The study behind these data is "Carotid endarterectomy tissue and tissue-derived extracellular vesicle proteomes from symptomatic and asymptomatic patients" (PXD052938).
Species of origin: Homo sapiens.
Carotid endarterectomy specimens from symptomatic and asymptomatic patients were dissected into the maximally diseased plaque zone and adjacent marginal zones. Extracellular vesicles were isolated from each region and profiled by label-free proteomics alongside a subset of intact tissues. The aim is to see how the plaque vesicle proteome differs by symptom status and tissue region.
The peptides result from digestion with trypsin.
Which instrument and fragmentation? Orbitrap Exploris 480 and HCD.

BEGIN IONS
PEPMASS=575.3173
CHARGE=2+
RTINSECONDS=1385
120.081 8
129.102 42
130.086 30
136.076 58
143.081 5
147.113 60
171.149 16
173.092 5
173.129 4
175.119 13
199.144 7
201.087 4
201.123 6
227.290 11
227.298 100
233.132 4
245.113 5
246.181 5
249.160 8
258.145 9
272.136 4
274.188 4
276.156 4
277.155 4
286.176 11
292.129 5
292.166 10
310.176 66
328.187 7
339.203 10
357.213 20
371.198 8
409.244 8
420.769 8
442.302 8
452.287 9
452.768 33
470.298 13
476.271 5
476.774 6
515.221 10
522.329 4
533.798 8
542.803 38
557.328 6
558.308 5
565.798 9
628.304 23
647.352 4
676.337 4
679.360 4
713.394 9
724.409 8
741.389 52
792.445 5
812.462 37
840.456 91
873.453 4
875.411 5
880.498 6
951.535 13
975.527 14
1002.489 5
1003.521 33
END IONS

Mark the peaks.
* 147.113 = y1 +K
* 310.176 = y2 +Y
* 409.244 = y3 +V
* 522.329 = y4 +L
* 272.136 = b2 +RD
* 515.221 = b4 +NE
* 628.304 = b5 +L
* 741.389 = b6 +L
* 371.198 = b6^2
* 840.456 = b7 +V
* 1003.521 = b8 +Y
* 129.102 = y1-H2O
* 130.086 = y1-NH3
* 292.166 = y2-H2O
* 713.394 = a6
* 812.462 = a7
* 975.527 = a8
* 136.076 = Y immonium

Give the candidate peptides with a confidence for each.
RDNELLVYK
Reliability: 99%
Competing matches: none found